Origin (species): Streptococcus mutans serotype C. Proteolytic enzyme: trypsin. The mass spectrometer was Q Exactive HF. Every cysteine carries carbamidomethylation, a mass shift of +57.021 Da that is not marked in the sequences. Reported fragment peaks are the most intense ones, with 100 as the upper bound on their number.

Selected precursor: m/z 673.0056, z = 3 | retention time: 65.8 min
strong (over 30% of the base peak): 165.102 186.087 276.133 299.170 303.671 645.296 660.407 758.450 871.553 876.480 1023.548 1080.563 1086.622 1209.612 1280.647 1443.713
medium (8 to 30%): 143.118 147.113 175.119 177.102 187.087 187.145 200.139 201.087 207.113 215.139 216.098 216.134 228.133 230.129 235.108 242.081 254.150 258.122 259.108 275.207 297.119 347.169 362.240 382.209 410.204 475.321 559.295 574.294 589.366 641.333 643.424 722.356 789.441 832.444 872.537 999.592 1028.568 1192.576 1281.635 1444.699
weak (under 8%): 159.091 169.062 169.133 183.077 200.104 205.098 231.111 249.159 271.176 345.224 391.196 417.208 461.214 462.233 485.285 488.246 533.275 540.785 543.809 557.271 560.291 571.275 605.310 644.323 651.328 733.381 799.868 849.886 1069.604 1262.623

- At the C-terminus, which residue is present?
  Residue: lysine (K).

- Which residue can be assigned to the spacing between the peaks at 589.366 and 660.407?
  The residue mass of alanine (A) is 71.037, which matches the gap of 71.041.

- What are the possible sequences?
  FQANIYAEGFSEANLSKK
Probability: 0.99

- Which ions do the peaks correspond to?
  y1 147.11 | y2 275.21 | y3 362.24 | y4 475.32 | y5 589.37 | y6 660.41 | y7 789.44 | y8 876.48 | y9 1023.55 | y10 1080.56 | y10²⁺ 540.79 | y11 1209.61 | y11²⁺ 605.31 | y12 1280.65 | y13 1443.71 | y13²⁺ 722.36 | b2 276.13 | b3 347.17 | b4 461.21 | b5 574.29 | y11-NH3 1192.58 | y12-H2O 1262.62 | b2-H2O 258.12 | b2-NH3 259.11 | b5-NH3 557.27 | GF-CO internal 177.10 | AE-H2O internal 183.08 | AN internal 186.09 | QA internal 200.10 | NI-CO internal 200.14 | AE internal 201.09 | GF internal 205.10 | YA-CO internal 207.11 | SK internal 216.13 | NI internal 228.13 | YA internal 235.11 | ANI internal 299.17 | NIY internal 391.20 | ANIY internal 462.23

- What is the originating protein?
  Peptidoglycan branched peptide synthesis protein MurM (murM, Q8DV07), residues 156 to 173.

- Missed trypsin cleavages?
  missed=1; after K17.